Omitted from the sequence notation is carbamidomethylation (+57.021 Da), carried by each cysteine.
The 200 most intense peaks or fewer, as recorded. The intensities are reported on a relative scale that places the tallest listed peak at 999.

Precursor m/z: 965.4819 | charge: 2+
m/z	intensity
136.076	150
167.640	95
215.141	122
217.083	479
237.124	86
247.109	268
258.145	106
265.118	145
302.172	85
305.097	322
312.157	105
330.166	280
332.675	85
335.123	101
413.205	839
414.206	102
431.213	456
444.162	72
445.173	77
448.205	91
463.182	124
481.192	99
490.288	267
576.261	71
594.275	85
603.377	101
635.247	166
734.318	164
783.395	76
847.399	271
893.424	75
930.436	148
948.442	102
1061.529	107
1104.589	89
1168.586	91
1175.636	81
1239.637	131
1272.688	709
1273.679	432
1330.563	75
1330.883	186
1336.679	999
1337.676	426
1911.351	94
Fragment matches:
490.288: y4+
603.377: y5+ +I
1168.586: y10+
1239.637: y11+ +A
1336.679: y12+ +P
217.083: b2+ +TD
330.166: b3+ +I
431.213: b4+ +T
594.275: b5+ +Y
258.145: y2-H2O+
1104.589: y10-CH4SO+
1175.636: y11-CH4SO+
1272.688: y12-CH4SO+
312.157: b3-H2O+
413.205: b4-H2O+
576.261: b5-H2O+
948.442: b9-H2O+
302.172: a3+
215.141: internal IT
237.124: internal TY-CO
247.109: internal TY-H2O
265.118: internal TY
635.247: internal PAGFM(ox)D
136.076: imm. Y
414.206: b4-H2O+ iso1
1337.676: y12+ iso1
Likeliest peptide: TDITYPAGFM(ox)DVITIEK
Posterior probability: 0.99
PTMs: oxidation on M10
Elemental formula: C87H136N18O29S
Theoretical neutral mass: 1928.9441 Da
Precursor mass error: +2.6 ppm
Bonds covered: 8 of 16
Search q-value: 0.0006
From protein: 40S ribosomal protein S4 (SMACR_05267, A0A8S9A292)
Position in protein: 78-94
Residues whose order the peaks leave open: T1-D2, G8-V12, T14-K17

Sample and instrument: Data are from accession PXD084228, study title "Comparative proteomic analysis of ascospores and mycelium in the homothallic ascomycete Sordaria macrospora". Sample organism: Sordaria macrospora. Recorded for this sample: genotype: wild type; medium: SWG medium. For digestion, trypsin was used. How were the spectra acquired? On Q Exactive HF, using HCD.